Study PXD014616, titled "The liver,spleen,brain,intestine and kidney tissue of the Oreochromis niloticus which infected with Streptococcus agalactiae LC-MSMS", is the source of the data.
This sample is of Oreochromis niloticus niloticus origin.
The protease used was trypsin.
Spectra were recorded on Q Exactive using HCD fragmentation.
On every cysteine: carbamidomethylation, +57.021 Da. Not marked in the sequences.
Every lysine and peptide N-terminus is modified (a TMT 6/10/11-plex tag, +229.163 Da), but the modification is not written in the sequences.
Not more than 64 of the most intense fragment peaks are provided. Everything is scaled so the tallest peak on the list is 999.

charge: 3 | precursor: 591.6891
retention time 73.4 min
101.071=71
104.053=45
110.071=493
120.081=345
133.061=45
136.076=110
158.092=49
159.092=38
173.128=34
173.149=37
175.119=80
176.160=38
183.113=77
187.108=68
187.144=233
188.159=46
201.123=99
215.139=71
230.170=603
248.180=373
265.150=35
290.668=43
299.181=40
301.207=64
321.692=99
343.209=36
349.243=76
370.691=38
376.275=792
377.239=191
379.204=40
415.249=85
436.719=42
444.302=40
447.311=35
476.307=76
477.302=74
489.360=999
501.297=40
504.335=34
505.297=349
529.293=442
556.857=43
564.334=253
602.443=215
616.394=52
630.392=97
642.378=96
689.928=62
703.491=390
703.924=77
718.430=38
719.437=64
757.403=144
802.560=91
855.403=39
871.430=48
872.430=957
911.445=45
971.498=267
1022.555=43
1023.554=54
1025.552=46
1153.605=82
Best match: ANNLDDVVTIIK (confidence 99%)
Formula: C73[13C]8H139N17[15N]2O24 | Monoisotopic mass: 1772.0449 Da | Bonds covered: 11 of 11 | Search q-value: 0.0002 | Protein match: type I protein arginine methyltransferase (PRMT1, A0A669F0F6) | Protein's organism: Oreochromis niloticus | Order taken from the database: none
Annotation: 173.128: VT-CO internal | 183.113: VT-H2O internal | 187.144: TI-CO internal | 201.123: VT internal | 215.139: TI internal | 230.170: tag ion | 301.207: b1 | 376.275: y1 | 415.249: b2 | 489.360: y2 | 501.297: a3 | 529.293: b3 | 602.443: y3 | 642.378: b4 | 703.491: y4 | 757.403: b5 | 802.560: y5 | 855.403: b6-NH3 | 872.430: b6 | 971.498: b7 | 1153.605: b9-H2O